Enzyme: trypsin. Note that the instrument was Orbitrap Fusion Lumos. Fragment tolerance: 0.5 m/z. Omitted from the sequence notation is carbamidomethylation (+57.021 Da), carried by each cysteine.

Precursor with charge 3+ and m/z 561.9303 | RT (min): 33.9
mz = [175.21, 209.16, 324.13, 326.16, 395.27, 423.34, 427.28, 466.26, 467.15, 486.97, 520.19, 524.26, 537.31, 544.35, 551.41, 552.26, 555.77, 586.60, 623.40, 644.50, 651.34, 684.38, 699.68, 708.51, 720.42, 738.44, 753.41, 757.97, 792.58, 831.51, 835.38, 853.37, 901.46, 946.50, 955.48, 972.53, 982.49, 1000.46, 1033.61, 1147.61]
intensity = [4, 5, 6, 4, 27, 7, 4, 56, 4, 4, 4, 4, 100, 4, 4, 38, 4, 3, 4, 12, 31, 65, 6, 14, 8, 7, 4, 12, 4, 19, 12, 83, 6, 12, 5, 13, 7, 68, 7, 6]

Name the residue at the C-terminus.
The residue is arginine (R).

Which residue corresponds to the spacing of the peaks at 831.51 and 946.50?
Spacing 114.99 -> aspartate (D), residue mass 115.03.

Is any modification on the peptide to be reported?
No, there is none to report.

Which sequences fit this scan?
AHDVEVSDFFAAGYR - 0.99

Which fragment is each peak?
y1 = 175.21, b2 = 209.16, b3 = 324.13, b6^2 = 326.16, y3 = 395.27, b4 = 423.34, b8^2 = 427.28, y4 = 466.26, y4 M+1 = 467.15, a5 = 524.26, y5 = 537.31, b5 = 552.26, a6 = 623.40, b6 = 651.34, y6 = 684.38, b7-H2O = 720.42, y7 = 831.51, b8-H2O = 835.38, b8 = 853.37, y8 = 946.50, a9 = 972.53, b9-H2O = 982.49, b9 = 1000.46, y9 = 1033.61, b10 = 1147.61

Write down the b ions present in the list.
b2, b3, b4, b5, b6, b8, b9 and b10.

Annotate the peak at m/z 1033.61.
m/z 1033.61 is due to y9, that is, the last 9 residues (SDFFAAGYR), charge 1+.